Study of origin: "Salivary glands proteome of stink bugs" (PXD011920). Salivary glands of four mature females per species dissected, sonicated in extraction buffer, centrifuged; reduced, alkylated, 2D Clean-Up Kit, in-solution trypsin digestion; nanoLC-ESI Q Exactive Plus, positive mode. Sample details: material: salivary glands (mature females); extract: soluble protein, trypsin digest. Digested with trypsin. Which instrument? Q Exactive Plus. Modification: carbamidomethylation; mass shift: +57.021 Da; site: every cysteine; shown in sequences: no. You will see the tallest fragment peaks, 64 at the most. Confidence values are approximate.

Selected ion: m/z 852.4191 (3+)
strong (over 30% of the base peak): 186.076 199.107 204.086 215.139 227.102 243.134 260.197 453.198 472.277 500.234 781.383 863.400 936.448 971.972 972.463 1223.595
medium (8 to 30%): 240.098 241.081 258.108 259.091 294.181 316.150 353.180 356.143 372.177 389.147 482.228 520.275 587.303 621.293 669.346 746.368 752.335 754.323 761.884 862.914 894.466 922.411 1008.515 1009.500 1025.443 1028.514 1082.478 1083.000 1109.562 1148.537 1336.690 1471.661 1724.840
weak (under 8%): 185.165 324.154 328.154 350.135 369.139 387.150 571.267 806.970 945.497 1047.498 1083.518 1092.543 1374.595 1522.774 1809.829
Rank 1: LEEQLAFSDWINTNLGHDPDLK
Conf.: secure, 99%
Runners-up: none in contention
Formula: C114H171N29O38 | Precursor error: +0.6 ppm | Order taken from the database: L1-E2, S8-D9, G16-H17, P19-D20, L21-K22
Ions assigned: 260.20 y2, 472.28 y4, 587.30 y5, 781.38 y7, 894.47 y8, 1008.52 y9, 1109.56 y10, 1223.60 y11, 1336.69 y12, 1522.77 y13, 761.88 y13++, 1724.84 y15, 862.91 y15++, 936.45 y16++, 971.97 y17++, 1028.51 y18++, 1092.54 y19++, 243.13 b2, 372.18 b3, 500.23 b4, 1148.54 b20++, 1083.52 y19-H2O++, 482.23 b4-H2O, 215.14 a2, 240.10 EQ-H2O internal, 241.08 EE-H2O internal, 258.11 EQ internal, 259.09 EE internal, 350.14 FSD internal, 369.14 EEQ-H2O internal, 387.15 EEQ internal, 389.15 SDW internal